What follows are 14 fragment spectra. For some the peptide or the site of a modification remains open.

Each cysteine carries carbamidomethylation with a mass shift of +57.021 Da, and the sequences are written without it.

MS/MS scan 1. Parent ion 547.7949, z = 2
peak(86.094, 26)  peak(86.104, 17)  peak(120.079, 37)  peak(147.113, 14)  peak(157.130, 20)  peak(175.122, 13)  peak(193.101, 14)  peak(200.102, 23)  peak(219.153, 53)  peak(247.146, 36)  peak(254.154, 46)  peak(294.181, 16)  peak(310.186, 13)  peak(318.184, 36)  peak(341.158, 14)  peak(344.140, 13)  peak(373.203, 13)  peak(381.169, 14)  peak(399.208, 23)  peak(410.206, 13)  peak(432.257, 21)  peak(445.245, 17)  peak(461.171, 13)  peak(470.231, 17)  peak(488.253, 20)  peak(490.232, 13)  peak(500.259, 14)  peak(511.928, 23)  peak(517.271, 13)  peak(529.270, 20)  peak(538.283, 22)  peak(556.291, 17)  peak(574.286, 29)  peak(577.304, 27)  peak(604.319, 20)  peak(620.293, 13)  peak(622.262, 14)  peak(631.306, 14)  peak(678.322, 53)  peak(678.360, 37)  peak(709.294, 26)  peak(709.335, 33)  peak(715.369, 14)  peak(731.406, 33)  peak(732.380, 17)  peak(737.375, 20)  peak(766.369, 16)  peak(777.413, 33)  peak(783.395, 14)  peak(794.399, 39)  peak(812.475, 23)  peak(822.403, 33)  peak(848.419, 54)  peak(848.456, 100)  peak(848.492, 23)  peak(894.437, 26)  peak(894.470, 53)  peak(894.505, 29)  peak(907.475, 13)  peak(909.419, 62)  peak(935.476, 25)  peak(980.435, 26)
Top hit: FVAVTSSNAAK
ID confidence: 50%
Other contenders: another sequence or form 50%
Observed mass: 1093.575 Da
Peak annotations:
147.113	y1
577.304	y6
777.413	y8
848.456	y9
247.146	b2
318.184	b3
219.153	a2
120.079	immonium F

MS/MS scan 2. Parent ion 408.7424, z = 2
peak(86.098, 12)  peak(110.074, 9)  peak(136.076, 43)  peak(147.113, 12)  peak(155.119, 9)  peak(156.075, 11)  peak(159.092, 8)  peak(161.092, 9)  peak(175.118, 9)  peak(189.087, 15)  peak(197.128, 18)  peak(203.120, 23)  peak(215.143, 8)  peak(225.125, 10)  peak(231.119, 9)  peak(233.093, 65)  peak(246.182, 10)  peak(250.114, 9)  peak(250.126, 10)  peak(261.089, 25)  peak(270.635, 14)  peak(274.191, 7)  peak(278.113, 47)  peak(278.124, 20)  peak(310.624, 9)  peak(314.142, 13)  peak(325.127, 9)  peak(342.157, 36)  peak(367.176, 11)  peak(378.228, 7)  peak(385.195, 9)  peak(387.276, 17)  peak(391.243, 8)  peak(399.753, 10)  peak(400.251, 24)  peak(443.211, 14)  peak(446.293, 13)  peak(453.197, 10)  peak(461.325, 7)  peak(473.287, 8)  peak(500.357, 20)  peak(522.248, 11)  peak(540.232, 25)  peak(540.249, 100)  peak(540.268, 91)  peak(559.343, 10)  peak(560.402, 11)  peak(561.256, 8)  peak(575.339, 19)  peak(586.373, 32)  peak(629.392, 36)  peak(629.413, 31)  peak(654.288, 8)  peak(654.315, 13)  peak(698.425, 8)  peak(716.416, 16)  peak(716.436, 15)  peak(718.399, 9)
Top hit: VMLQAVR
ID confidence: 35%
Other contenders: another sequence or form 65%
Observed mass: 815.470 Da
Peak annotations:
175.118	y1
274.191	y2
473.287	y4
586.373	y5
231.119	b2
203.120	a2
86.098	immonium L/I

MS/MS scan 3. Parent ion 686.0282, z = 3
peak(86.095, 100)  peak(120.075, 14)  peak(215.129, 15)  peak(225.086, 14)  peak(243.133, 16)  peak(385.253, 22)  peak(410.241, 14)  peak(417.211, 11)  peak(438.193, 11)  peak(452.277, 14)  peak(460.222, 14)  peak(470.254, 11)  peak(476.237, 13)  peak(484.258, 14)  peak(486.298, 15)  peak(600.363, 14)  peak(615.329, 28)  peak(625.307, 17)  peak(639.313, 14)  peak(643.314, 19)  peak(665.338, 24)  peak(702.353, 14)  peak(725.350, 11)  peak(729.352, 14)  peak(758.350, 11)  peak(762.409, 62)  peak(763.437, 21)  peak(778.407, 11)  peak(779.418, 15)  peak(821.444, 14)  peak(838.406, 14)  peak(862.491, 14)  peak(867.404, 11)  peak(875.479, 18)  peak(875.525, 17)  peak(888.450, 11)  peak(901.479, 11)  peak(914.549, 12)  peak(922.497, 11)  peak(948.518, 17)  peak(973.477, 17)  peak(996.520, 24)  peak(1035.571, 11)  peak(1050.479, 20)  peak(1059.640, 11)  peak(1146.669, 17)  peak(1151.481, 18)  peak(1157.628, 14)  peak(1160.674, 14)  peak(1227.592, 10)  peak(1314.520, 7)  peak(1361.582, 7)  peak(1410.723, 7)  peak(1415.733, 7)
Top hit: ALMTAVCYSAIIFETPLR
ID confidence: 75%
Other contenders: another sequence or form 25%
Observed mass: 2055.063 Da
Peak annotations:
385.253	y3
486.298	y4
762.409	y6
875.479	y7
1059.640	y9
1146.669	y10
417.211	b4
729.352	b7-H2O
1050.479	b10-H2O
86.095	immonium L/I

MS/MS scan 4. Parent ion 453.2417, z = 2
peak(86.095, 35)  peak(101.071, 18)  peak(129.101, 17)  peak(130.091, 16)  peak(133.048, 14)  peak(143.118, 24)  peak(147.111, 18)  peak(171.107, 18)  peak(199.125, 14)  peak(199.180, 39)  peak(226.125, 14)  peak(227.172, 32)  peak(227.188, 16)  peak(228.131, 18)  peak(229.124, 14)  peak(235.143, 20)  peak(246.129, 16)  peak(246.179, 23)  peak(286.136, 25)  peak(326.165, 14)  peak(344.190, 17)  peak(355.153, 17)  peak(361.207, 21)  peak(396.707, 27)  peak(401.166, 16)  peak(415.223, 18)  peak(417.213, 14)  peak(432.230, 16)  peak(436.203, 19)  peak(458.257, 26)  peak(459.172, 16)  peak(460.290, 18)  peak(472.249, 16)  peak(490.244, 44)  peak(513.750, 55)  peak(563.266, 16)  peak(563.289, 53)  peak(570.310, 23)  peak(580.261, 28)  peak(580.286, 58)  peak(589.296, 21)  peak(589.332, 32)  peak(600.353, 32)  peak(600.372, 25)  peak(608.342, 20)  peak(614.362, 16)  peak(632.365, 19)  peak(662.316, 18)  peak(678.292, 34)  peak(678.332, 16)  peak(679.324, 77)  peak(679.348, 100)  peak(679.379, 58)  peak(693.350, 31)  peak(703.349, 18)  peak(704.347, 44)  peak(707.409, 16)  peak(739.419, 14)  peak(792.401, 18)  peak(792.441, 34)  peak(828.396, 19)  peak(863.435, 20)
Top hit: none found
Observed mass: 904.469 Da

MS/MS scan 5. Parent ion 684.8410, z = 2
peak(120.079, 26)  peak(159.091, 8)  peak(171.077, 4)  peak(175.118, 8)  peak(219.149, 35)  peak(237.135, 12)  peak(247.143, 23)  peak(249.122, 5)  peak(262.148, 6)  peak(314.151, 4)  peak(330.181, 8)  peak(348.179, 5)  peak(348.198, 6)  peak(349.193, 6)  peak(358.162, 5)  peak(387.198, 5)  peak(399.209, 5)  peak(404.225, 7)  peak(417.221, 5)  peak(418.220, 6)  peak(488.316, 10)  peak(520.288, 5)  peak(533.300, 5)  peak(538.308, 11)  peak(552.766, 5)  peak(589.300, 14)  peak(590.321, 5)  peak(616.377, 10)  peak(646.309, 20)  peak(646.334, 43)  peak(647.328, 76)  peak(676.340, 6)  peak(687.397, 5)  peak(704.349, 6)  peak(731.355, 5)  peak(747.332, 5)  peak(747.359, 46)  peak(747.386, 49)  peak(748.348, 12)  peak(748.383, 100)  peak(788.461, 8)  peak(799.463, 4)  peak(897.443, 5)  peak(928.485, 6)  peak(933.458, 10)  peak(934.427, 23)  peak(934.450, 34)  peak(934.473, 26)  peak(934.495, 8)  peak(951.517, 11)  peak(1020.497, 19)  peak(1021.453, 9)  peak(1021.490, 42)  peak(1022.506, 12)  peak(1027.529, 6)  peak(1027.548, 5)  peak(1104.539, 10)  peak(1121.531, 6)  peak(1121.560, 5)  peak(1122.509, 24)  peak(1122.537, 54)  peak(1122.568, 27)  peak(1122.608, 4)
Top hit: VFTSWTGGGAAASR isolated at M+1
ID confidence: 90%
Observed mass: 1367.667 Da (M+1 peak)
Peak annotations:
175.118	y1
262.148	y2
404.225	y4
589.300	y7
646.334	y8
747.386	y9
933.458	y10
1020.497	y11
1121.531	y12
247.143	b2
348.198	b3
387.198	y4-NH3
552.766	y12-NH3++
330.181	b3-H2O
417.221	b4-H2O
704.349	b6-H2O
219.149	a2
120.079	immonium F
159.091	immonium W
748.383	y9 isotope
1122.537	y12 isotope

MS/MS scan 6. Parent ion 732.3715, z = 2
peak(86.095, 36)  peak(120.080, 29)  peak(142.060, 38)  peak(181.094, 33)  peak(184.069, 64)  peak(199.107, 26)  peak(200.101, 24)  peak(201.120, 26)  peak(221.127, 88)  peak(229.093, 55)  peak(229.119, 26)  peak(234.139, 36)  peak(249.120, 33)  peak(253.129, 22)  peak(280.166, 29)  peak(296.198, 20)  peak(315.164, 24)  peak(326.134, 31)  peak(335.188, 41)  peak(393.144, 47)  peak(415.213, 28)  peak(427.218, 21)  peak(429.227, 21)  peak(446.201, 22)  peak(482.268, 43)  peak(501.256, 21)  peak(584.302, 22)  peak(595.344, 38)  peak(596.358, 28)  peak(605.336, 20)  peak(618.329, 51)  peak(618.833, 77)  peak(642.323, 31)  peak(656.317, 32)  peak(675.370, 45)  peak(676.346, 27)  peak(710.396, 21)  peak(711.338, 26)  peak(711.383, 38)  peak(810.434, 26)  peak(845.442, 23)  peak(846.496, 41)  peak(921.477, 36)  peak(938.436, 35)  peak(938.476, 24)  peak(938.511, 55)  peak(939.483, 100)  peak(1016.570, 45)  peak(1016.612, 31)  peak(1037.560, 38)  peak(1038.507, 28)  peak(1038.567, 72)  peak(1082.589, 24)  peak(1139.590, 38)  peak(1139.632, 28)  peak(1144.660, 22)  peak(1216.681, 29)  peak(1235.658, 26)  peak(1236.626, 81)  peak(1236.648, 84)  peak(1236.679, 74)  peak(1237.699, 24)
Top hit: NLYARGFHDKDK
ID confidence: 40%
Other contenders: another sequence or form 60%
Observed mass: 1462.728 Da
Peak annotations:
642.323	y5
1236.626	y10
618.329	b5
675.370	b6
86.095	immonium L/I
120.080	immonium F

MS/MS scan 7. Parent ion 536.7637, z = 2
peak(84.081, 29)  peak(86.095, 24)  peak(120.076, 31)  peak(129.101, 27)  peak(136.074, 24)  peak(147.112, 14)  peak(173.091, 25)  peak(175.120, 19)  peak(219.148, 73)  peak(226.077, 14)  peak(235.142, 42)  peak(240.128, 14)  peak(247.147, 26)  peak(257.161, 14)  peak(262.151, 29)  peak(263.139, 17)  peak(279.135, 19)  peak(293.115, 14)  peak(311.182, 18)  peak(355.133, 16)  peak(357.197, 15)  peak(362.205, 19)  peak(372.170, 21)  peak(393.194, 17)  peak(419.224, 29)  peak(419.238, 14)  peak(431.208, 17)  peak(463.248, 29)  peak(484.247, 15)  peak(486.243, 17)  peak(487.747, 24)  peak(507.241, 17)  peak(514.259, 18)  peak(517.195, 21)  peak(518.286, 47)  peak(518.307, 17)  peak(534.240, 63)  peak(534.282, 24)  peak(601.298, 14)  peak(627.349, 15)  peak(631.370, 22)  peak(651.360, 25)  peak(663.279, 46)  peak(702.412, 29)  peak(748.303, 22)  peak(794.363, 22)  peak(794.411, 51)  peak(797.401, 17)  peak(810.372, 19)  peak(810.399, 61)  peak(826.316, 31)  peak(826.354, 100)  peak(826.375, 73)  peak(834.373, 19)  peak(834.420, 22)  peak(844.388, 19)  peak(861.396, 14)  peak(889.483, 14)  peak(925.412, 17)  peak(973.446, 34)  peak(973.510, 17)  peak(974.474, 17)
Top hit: not identified
Observed mass: 1071.513 Da

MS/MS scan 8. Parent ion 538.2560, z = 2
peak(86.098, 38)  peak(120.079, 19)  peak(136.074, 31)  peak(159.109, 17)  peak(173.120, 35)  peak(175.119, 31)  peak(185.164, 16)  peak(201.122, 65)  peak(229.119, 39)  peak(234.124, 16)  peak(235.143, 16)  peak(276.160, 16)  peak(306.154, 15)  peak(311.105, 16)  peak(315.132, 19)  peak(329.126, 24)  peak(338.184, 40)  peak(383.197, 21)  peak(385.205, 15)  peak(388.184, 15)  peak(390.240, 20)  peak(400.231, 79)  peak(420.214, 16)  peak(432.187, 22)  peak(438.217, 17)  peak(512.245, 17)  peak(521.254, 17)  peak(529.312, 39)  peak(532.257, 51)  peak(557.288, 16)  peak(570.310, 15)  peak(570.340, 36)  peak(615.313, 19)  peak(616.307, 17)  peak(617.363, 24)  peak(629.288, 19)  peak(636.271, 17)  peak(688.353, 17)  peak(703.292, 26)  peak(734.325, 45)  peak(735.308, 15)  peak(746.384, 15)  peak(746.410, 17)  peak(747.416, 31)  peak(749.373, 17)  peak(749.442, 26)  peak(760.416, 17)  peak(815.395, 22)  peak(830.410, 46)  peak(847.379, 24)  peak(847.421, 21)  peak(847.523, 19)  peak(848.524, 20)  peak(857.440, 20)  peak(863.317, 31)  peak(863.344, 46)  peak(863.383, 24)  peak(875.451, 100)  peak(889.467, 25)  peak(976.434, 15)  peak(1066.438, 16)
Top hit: EVLSDPEMR
ID confidence: 75%
Other contenders: another sequence or form 25%
Observed mass: 1074.497 Da
Peak annotations:
175.119	y1
306.154	y2
532.257	y4
734.325	y6
229.119	b2
201.122	a2
86.098	immonium L/I

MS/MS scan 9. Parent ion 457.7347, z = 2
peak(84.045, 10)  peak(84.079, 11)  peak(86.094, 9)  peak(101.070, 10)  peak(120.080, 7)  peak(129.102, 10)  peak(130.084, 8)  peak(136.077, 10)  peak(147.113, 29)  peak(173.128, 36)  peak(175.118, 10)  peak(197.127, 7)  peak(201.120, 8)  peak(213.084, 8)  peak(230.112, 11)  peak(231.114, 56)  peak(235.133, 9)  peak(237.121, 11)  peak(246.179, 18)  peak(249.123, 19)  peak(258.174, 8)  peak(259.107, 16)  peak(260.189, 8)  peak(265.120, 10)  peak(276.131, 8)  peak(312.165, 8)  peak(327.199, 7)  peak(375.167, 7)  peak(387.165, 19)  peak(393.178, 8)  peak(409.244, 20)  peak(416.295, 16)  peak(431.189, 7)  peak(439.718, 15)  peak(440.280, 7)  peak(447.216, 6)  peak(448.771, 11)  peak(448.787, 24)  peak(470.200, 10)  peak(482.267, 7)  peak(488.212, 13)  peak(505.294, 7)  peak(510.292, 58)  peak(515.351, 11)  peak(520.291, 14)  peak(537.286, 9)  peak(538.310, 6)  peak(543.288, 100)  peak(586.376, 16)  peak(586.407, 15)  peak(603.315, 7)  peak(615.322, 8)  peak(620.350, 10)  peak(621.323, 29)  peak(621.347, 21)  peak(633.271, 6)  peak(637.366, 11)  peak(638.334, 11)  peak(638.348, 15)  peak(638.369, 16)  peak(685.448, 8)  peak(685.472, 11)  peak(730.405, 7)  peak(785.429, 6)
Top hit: EFQTYVK
ID confidence: 98%
Protein: AP-3 complex subunit beta-1 (AP3B1, O00203) | Location: 408-414 | Taxon: Homo sapiens | Observed mass: 913.455 Da
Peak annotations:
147.113	y1
246.179	y2
409.244	y3
510.292	y4
638.348	y5
785.429	y6
129.102	y1-H2O
621.323	y5-NH3
259.107	b2-H2O
387.165	b3-H2O
488.212	b4-H2O
249.123	a2
375.167	int(QTY-H2O)
393.178	int(QTY)
84.045	immonium E-H2O
84.079	immonium K-NH3
101.070	immonium Q
120.080	immonium F
136.077	immonium Y

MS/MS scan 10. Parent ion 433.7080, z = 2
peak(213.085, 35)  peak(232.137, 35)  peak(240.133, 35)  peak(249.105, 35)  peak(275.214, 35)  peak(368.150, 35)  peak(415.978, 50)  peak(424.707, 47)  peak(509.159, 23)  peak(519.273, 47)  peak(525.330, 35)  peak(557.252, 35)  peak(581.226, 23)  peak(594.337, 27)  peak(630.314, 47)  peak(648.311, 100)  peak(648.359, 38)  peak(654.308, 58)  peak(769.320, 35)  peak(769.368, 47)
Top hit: unknown
Observed mass: 865.401 Da

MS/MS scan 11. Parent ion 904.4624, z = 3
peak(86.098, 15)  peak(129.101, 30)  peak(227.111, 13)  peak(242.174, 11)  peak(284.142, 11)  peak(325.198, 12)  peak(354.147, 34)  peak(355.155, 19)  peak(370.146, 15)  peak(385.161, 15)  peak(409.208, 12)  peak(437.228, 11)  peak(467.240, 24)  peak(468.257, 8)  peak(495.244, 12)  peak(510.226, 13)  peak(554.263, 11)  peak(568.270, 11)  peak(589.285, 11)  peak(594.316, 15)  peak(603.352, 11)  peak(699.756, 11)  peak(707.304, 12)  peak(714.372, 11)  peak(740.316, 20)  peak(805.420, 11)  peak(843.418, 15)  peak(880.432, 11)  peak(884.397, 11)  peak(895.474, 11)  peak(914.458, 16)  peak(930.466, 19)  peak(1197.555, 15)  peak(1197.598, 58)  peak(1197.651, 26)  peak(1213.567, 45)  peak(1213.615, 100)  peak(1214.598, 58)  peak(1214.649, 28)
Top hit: KKFDHDFAISTSFHGIHNIVQNR
ID confidence: 60%
Other contenders: another sequence or form 40%
Observed mass: 2710.365 Da
Peak annotations:
594.316	y10++
805.420	y14++
129.101	b2++
495.244	b8++
86.098	immonium L/I

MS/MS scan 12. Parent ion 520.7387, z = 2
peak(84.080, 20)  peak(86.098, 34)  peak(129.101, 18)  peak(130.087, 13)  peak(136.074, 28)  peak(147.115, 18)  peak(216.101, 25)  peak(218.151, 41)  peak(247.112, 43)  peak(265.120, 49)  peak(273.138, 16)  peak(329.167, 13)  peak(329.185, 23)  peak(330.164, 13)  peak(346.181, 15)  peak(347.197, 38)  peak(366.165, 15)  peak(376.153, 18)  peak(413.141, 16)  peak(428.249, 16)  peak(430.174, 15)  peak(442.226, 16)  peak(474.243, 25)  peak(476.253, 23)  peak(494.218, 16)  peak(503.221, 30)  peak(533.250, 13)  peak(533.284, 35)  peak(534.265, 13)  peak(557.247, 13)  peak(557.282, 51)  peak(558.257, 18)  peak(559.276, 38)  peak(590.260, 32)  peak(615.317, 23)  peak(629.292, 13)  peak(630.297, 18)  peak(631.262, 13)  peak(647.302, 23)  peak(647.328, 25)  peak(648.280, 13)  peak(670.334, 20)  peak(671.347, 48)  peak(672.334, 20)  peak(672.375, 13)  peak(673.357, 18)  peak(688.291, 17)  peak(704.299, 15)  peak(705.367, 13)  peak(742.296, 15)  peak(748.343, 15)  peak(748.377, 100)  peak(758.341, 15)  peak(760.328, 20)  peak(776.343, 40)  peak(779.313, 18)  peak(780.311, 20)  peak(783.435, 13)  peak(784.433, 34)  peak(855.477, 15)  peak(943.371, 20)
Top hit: EYTNWEAK
ID confidence: 85%
Other contenders: another sequence or form 15%
Protein: Transcription termination factor 2 (TTF2, Q9UNY4) | Location: 284-291 | Taxon: Homo sapiens | Observed mass: 1039.463 Da
Peak annotations:
147.115	y1
218.151	y2
347.197	y3
533.284	y4
647.328	y5
748.377	y6
130.087	y1-NH3
329.185	y3-H2O
630.297	y5-NH3
376.153	b3-H2O
265.120	a2

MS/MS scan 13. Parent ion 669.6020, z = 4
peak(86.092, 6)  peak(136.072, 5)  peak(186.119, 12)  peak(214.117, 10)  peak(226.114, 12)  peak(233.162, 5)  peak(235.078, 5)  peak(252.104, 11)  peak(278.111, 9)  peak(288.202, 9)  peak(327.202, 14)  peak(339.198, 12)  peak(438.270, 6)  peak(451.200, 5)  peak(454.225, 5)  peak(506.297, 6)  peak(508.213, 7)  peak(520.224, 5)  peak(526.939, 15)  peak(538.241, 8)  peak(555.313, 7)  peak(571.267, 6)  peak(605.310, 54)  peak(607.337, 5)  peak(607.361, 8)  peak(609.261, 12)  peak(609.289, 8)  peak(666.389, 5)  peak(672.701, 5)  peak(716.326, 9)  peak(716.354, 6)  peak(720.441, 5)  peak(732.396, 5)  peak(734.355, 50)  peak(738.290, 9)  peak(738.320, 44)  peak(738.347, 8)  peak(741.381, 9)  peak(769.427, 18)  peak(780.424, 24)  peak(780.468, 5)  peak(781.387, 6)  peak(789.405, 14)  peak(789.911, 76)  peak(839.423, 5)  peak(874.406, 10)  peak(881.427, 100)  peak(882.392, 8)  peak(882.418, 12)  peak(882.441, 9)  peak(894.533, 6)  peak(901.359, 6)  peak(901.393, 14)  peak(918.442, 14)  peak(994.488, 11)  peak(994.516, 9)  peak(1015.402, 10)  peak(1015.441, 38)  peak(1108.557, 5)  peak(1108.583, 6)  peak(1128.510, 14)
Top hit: no peptide assigned
Observed mass: 2674.379 Da

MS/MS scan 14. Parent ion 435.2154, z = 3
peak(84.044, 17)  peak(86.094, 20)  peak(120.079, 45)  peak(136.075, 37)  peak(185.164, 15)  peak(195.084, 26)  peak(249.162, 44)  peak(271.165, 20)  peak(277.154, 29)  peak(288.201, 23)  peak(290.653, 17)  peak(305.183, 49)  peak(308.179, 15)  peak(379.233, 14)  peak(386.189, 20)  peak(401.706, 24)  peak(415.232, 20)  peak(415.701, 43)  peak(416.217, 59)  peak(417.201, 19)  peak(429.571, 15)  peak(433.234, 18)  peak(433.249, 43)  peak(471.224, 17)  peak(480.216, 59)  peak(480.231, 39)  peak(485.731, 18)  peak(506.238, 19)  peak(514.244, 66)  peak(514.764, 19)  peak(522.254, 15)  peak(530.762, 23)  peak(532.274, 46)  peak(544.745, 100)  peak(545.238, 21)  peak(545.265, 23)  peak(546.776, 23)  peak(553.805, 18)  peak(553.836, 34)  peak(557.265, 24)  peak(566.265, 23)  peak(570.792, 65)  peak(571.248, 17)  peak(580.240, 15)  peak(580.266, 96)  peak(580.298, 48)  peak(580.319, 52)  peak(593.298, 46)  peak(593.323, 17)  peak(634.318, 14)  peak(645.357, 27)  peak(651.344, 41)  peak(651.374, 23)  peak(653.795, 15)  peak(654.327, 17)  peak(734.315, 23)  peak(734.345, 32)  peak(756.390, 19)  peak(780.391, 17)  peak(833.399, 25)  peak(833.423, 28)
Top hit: YLGHVEVDESR
ID confidence: 30%
Other contenders: another sequence or form 70%
Observed mass: 1302.624 Da
Peak annotations:
734.345	y6
833.399	y7
417.201	y7++
485.731	y8++
514.244	y9++
570.792	y10++
277.154	b2
780.391	b7-H2O
249.162	a2
84.044	immonium E-H2O
86.094	immonium L/I
136.075	immonium Y

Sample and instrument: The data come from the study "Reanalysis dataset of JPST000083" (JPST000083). Material from Homo sapiens was analysed. Deep proteome profiling of a human induced pluripotent stem cell line by single-shot LC-MS/MS on a two-meter monolithic silica C18 capillary column without prefractionation. there are no experimental groups. The protease here was trypsin. Measured on TripleTOF 5600.